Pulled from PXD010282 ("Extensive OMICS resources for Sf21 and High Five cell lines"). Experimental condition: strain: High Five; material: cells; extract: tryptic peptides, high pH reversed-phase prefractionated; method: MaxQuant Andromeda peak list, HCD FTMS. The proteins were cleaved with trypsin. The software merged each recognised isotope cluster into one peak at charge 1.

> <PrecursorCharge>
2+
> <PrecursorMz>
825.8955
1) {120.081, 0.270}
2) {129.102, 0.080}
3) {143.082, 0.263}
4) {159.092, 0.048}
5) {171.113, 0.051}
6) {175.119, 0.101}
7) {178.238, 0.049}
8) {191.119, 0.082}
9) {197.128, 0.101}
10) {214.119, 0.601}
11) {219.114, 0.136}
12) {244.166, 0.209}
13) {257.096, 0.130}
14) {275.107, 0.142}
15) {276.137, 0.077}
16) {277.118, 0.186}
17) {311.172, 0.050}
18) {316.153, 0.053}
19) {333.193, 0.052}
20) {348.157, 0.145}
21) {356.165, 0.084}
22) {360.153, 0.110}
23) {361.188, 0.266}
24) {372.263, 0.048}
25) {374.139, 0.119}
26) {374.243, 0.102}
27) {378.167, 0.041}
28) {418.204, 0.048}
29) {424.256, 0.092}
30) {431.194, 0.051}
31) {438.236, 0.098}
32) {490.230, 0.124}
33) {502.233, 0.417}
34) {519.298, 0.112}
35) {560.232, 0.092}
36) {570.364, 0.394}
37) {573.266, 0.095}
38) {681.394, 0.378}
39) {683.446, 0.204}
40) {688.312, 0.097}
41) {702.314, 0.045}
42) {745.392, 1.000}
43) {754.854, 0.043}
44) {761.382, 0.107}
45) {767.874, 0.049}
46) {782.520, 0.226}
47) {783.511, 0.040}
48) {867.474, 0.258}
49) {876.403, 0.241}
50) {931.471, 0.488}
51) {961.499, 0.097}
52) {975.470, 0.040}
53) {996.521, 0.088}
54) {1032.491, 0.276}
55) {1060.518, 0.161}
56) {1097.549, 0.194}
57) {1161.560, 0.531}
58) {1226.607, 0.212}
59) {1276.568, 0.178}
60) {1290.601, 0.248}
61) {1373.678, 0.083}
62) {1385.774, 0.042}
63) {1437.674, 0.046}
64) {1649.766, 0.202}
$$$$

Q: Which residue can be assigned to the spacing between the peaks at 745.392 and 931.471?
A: For a gap of 186.079, the match is tryptophan (W), with residue mass 186.079.

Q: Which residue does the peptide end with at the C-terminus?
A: That is lysine (K).

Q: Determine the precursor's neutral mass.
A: 1649.776 Da; that is (m/z − 1.00728) times 2.

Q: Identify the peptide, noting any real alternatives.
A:
- [Carbamyl]-VAFETEWPEM[Oxidation]KPK [85%]

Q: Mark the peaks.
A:
y(6) 745.392
b(2) 214.119
y(9) 1161.560
y(7) 931.471
int(PEM[Oxidation]K) 502.233
y(6)-CH4SO 681.394
imm(F) 120.081
b(3) 361.188
b(1) 143.082
y(7)-CH4SO 867.474
y(10) 1290.601
y(10)-CH4SO 1226.607
y(2) 244.166
int(FE) 277.118
y(8) 1060.518
int(AFE) 348.157
int(AF) 219.114
b(4) 490.230
int(PEM[Oxidation]) 374.139
y(4) 519.298
int(FET-H2O) 360.153
b(5)-H2O 573.266
y(8)-CH4SO 996.521
y(11)-CH4SO 1373.678
int(AF-CO) 191.119
y(1)-H2O 129.102
int(M[Oxidation]K) 276.137
a(3) 333.193
y(3) 372.263
imm(W) 159.092
y(11) 1437.674
b(6)-H2O 702.314
y(12)++ 754.854
int(FET) 378.167